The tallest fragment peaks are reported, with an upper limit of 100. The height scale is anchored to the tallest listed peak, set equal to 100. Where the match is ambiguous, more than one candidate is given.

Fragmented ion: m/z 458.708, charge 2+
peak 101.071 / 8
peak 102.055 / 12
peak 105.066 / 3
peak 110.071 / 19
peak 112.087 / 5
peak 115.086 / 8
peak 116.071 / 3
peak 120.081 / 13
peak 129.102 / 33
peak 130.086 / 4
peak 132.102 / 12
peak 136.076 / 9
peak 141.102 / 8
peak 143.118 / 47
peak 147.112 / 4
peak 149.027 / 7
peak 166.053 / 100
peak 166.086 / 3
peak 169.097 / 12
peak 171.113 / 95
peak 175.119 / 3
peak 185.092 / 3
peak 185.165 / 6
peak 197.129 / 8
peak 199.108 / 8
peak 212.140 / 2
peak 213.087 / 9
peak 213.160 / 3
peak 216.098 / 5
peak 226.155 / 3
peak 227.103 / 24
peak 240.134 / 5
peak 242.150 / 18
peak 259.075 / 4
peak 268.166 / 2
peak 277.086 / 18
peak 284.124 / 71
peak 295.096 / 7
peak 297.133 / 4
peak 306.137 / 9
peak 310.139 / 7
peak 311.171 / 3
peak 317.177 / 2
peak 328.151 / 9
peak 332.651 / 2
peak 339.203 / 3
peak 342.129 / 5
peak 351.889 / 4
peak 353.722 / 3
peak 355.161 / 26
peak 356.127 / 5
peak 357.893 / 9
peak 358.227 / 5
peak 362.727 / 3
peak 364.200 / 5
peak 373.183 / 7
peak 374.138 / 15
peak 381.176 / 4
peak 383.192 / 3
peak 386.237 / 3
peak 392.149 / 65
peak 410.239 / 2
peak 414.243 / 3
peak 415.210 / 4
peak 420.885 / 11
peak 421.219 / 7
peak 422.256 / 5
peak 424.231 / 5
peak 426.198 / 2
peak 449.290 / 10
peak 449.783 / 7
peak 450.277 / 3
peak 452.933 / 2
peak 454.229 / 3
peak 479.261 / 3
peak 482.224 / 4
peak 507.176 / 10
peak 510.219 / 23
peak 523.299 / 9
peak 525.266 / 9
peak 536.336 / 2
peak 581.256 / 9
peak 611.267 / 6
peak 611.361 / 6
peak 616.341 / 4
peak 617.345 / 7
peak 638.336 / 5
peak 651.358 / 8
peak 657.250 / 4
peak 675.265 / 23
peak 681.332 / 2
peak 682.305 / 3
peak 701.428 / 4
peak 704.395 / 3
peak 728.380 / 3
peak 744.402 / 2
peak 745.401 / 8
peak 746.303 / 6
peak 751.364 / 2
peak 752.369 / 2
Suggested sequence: VAAPADPEM[Oxidation]
Conf.: 0.99
Molecular formula: C38H61N9O15S
Calculated mass: 915.4008 Da
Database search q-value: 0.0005
Protein match: Bcl-2 homologous antagonist/killer (BAK1, Q16611)
Neutral mass: 915.401 Da
Order taken from the database: V1-A2
Ion assignments: y1 (166.05), y2 (295.10), y3 (392.15), y4 (507.18), y6 (675.27), y7 (746.30), b2 (171.11), b3 (242.15), b4 (339.20), b5 (410.24), b6 (525.27), b8 (751.36), y2-H2O (277.09), y3-CH4SO (328.15), y3-H2O (374.14), y6-CH4SO (611.27), y6-H2O (657.25), y7-CH4SO (682.31), a2 (143.12), AP-CO internal (141.10), AP internal (169.10), DP-CO internal (185.09), PE-CO internal (199.11), DP internal (213.09), PE internal (227.10), AAP internal (240.13), PAD internal (284.12), AAPA internal (311.17), DPE internal (342.13), APAD internal (355.16), PADP internal (381.18), PADPE internal (510.22), Imm-E (102.06)

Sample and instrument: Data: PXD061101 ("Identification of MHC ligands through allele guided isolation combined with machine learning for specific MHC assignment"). Sampled organism(s): Homo sapiens. The sample: strain: LP-1; material: cell line MHC class I immunopeptides; extract: 35% acetonitrile C18 elution. Enzyme: none (no digestion step). Mass spectrometer Q Exactive, fragmentation HCD.